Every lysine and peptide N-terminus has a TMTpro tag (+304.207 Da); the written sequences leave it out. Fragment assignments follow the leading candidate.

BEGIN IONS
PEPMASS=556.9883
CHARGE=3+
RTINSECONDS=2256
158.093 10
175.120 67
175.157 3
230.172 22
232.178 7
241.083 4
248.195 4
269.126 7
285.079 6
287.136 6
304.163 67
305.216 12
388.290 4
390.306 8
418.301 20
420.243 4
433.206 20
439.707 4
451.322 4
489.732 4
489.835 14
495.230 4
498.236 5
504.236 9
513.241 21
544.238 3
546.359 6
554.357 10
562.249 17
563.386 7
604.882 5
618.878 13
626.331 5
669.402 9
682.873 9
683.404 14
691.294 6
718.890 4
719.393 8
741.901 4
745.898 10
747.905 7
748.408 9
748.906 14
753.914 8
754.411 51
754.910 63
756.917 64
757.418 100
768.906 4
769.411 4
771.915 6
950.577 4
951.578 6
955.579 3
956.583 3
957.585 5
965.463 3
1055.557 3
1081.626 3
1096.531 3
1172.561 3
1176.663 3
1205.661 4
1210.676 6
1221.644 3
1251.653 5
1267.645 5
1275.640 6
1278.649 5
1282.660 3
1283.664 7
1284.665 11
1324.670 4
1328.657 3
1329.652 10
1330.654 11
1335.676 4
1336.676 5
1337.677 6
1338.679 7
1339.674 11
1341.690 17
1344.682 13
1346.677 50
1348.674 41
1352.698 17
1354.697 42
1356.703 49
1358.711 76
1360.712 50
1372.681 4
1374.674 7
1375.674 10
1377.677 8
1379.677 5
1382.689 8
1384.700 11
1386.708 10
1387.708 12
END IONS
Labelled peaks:
175.120	y1
304.163	y2
433.206	y3
562.249	y4
691.294	y5
1251.653	y7
626.331	y7++
418.301	b1
546.359	b2
489.835	b3++
554.357	b4++
618.878	b5++
683.404	b6++
158.093	y1-NH3
287.136	y2-NH3
544.238	y4-H2O
390.306	a1
305.216	tag ion
Peptide matches:
* LQKEEEER [0.99]
Molecular formula: C59[13C]14H123N15[15N]4O24; Monoisotopic mass: 1667.9339 Da; Intensity explained: 22%; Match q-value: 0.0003; Protein: Calcium-dependent secretion activator 1 (Cadps, Q80TJ1); Position in protein: 106-113; Observed mass: 1667.943 Da

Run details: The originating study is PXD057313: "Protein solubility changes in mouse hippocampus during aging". Sample organism: Mus musculus. Sample details: run type: fraction series; material: hippocampus; fraction: 40. Cleaved with trypsin. The instrument in this experiment was Orbitrap Exploris 480; ions were fragmented by HCD.